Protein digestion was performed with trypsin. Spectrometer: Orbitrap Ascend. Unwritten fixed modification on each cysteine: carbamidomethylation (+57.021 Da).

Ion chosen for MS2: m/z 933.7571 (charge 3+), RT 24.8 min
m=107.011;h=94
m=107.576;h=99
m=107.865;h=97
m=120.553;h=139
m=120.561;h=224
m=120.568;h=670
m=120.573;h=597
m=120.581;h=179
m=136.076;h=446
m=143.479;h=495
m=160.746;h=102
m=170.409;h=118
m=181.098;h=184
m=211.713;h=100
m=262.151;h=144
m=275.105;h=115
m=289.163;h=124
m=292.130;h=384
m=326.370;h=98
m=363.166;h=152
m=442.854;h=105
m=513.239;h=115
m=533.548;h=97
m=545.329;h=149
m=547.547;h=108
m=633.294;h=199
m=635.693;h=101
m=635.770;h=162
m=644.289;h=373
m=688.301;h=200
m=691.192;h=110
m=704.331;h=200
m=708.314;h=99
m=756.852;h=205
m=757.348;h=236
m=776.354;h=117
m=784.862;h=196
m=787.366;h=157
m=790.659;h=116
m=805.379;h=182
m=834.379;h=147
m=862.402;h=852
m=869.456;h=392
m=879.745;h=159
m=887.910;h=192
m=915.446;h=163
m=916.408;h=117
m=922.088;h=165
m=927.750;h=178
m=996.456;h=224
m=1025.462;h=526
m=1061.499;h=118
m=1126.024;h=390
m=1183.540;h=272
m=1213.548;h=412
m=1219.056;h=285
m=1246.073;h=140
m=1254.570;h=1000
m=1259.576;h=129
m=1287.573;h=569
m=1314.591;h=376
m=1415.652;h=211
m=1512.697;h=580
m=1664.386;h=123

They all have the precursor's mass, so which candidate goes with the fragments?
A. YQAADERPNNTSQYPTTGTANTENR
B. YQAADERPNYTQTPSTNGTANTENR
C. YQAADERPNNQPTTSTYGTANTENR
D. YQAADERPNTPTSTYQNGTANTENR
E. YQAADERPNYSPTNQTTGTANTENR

Candidate C. Matching the b and y ions to the spectrum gives 13 for A, 13 for B, 23 for C, 13 for D and 13 for E.

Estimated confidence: 99%
Peak assignments:
136.076  immonium Y
275.105  b2-NH3+
289.163  y2+
292.130  b2+
363.166  b3+
513.239  y9++
633.294  y5+
635.770  b11-NH3++
644.289  b11++
704.331  y6+
756.852  y14++
757.348  y14++ 13C
784.862  b14-H2O++
787.366  y7-H2O+
805.379  y7+
834.379  b7+
862.402  y8+
887.910  b16++
927.750  precursor-H2O+++
1025.462  y9+
1061.499  y19++
1126.024  y20++
1183.540  y21++
1213.548  y11+
1219.056  y22++
1246.073  y23-NH3++
1254.570  y23++
1259.576  a11+
1287.573  b11+
1314.591  y12+
1415.652  y13+
1512.697  y14+